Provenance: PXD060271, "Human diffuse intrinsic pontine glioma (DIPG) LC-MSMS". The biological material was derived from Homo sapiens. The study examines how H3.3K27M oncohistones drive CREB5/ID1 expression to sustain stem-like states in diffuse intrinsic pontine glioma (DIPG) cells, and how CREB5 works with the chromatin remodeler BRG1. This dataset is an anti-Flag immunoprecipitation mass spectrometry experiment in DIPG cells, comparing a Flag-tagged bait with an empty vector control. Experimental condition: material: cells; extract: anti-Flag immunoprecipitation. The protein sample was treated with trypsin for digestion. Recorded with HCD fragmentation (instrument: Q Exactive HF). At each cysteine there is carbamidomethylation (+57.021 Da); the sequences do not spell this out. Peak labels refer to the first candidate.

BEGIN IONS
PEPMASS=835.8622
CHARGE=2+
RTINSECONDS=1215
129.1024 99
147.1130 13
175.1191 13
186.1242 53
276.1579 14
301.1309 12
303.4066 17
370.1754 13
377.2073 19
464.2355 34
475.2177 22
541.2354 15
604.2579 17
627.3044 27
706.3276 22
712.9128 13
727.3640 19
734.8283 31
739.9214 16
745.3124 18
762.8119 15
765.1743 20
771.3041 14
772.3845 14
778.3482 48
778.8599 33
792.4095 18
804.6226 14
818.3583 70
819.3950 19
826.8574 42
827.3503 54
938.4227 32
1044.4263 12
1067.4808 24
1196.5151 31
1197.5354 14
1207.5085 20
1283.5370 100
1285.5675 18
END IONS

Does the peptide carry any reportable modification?
No, none to report.

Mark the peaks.
* 147.1130 = y1
* 276.1579 = y2
* 377.2073 = y3
* 464.2355 = y4
* 627.3044 = y5
* 938.4227 = y8
* 1067.4808 = y9
* 1196.5151 = y10
* 1283.5370 = y11
* 706.3276 = y12^2
* 734.8283 = y13^2
* 778.3482 = y14^2
* 475.2177 = b5
* 604.2579 = b6
* 1044.4263 = b10
* 1207.5085 = b11
* 762.8119 = b14^2
* 129.1024 = y1-18
* 370.1754 = b4-18
* 826.8574 = precursor-18^2
* 827.3503 = precursor-17^2
* 186.1242 = internal GK
* 301.1309 = internal HY

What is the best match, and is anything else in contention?
DSGKSEESSHYSTEK
Confidence: confident

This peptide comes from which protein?
Double-stranded RNA-specific adenosine deaminase (ADAR, P55265), residues 577 to 591.

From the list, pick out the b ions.
b5, b6, b10, b11 and b14.

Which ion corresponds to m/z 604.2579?
m/z 604.2579 is identified as b6, representing the first 6 residues (DSGKSE), charge 1+.

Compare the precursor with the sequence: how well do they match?
The calculated m/z equals 835.8606; accordingly, the error equals +1.9 ppm.